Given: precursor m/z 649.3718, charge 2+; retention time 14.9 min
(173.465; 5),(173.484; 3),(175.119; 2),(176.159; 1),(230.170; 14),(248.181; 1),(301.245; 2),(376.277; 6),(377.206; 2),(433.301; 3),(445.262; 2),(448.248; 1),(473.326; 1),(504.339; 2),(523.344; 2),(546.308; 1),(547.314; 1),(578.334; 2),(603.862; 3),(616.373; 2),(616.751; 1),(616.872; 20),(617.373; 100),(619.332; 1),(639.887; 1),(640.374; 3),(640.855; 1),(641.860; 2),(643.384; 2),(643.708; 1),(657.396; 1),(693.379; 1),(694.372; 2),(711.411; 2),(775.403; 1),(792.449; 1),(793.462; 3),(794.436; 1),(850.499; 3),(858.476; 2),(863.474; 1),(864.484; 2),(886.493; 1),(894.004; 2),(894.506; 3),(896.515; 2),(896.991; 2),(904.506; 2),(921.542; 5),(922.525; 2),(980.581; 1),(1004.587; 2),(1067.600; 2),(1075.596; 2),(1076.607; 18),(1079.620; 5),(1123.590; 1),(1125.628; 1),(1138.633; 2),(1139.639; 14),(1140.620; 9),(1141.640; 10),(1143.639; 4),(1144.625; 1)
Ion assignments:
* 230.17 = cleaved tag
* 376.28 = y1
* 377.21 = b1
* 448.25 = b2
* 523.34 = y2
* 617.37 = parent-CH4SO++
* 640.37 = parent-H2O++
* 640.86 = parent-NH3++
* 775.40 = b7
* 793.46 = y6
* 850.50 = y7
* 904.51 = y8-NH3
* 921.54 = y8
Peptide candidates: {"(+229.16)-M(+15.99)AGGGGVFK(+229.16)": "90%"}
Monoisotopic mass: 1296.7266 Da | Precursor mass error: +1.9 ppm | Matched intensity: 47% | Bonds covered: 5 of 8 | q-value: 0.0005 | Organism: Chlamydomonas reinhardtii | Order not shown by the fragments: G4-V7

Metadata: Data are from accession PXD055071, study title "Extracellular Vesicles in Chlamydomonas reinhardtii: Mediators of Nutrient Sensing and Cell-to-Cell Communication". Sample species: Chlamydomonas reinhardtii. The sample: material: extracellular vesicles from culture medium. Proteins were cut into peptides with trypsin. The measurements used Orbitrap Fusion as the mass spectrometer and HCD for fragmentation.